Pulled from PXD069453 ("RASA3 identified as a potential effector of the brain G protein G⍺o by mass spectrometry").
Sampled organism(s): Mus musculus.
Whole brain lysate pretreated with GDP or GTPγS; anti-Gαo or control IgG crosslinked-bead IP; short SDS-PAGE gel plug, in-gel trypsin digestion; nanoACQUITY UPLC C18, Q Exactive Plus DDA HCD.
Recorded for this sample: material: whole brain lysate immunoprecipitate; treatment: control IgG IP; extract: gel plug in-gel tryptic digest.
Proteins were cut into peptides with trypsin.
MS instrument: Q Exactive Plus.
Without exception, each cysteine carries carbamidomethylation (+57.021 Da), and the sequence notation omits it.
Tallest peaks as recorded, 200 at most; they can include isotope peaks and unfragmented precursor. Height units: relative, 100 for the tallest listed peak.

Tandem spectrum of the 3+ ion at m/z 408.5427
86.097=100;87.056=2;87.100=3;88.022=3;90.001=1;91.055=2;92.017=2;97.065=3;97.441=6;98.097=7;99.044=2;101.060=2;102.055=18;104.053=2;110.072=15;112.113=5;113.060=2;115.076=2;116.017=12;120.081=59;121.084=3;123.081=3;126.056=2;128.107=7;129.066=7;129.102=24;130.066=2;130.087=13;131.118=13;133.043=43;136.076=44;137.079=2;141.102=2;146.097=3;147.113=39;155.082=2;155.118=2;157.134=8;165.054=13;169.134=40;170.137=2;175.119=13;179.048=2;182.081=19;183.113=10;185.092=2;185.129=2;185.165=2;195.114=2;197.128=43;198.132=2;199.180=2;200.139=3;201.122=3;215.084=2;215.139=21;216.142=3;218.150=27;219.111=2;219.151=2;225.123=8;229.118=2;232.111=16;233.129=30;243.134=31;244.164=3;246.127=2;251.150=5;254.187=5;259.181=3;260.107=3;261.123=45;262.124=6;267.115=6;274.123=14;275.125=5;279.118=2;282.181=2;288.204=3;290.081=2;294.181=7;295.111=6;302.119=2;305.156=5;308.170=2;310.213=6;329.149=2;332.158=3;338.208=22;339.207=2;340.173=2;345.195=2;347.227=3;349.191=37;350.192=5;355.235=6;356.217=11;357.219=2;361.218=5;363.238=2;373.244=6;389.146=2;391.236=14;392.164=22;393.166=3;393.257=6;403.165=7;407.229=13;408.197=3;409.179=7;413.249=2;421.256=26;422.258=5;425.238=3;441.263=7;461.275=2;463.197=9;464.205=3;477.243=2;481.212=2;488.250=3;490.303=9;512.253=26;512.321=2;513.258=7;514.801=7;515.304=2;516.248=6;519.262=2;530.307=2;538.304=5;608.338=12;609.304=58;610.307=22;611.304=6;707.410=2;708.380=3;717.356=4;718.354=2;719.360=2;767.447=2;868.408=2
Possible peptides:
- EIICVPYMAK [toss-up]
- ELICVPYMAK [toss-up]
I/L variants: identical fragment masses.
Precursor neutral mass: 1222.606 Da
Peaks accounted for for the leading candidate:
86.097  L/I immonium
609.304  y5
261.123  internal PY
136.076  Y immonium
133.043  C(cam) immonium
197.128  internal VP
169.134  internal VP-CO
147.113  y1
349.191  y3
243.134  b2
233.129  internal PY-CO
218.150  y2
512.253  y4
129.102  y1-H2O
338.208  b3-H2O
392.164  internal PYM
610.307  y5 iso1
215.139  a2
102.055  a1
232.111  internal CV-CO
274.123  internal IC
130.087  y1-NH3
356.217  b3
463.197  internal PYMA
225.123  b2-H2O
513.258  y4 iso1
262.124  internal PY iso1
295.111  internal YM
267.115  internal YM-CO
516.248  b4
350.192  y3 iso1
275.125  internal IC iso1
305.156  y5(2+)
201.122  y2-NH3
393.166  internal PYM iso1
200.139  y2-H2O
332.158  y3-NH3
708.380  y6
488.250  a4
87.100  L/I immonium iso1
216.142  a2 iso1
260.107  internal CV
104.053  M immonium
357.219  b3 iso1
219.151  y2 iso1
868.408  y7
246.127  internal IC-CO
170.137  internal VP-CO iso1
137.079  Y immonium iso1
198.132  internal VP iso1